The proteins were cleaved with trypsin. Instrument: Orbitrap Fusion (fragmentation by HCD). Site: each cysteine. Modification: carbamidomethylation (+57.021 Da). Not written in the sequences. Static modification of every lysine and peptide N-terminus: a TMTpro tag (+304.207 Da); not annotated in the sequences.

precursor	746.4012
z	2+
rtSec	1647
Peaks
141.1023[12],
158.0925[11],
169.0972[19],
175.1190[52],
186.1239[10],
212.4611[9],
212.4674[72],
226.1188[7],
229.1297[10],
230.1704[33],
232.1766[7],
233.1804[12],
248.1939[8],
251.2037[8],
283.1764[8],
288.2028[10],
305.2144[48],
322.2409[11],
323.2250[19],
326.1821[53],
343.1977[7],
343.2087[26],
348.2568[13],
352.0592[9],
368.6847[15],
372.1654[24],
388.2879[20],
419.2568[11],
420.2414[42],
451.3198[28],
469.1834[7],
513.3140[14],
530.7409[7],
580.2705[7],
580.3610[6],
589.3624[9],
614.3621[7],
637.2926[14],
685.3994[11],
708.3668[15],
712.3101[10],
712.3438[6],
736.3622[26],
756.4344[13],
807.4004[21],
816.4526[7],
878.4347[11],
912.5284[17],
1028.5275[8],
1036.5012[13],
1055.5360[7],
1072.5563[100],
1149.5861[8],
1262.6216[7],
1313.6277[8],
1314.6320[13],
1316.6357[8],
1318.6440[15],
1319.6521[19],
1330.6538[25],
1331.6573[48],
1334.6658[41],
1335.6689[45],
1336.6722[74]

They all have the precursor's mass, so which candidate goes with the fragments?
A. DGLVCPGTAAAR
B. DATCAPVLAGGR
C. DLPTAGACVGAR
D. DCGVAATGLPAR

D. b and y ions that find a matching peak: 3 for A, 3 for B, 3 for C and 16 for D.

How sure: 0.99
Explained peaks: y1 at 175.1190; y3 at 343.2087; y5 at 513.3140; y6 at 614.3621; y7 at 685.3994; y8 at 756.4344; y10 at 912.5284; y11 at 1072.5563; b1 at 420.2414; b2 at 580.2705; b3 at 637.2926; b4 at 736.3622; b5 at 807.4004; b6 at 878.4347; b8 at 1036.5012; b9 at 1149.5861; y1-NH3 at 158.0925; y2-NH3 at 229.1297; y3-NH3 at 326.1821; y11-NH3 at 1055.5360; a4 at 708.3668; internal VAAT at 343.1977; intact tag at 305.2144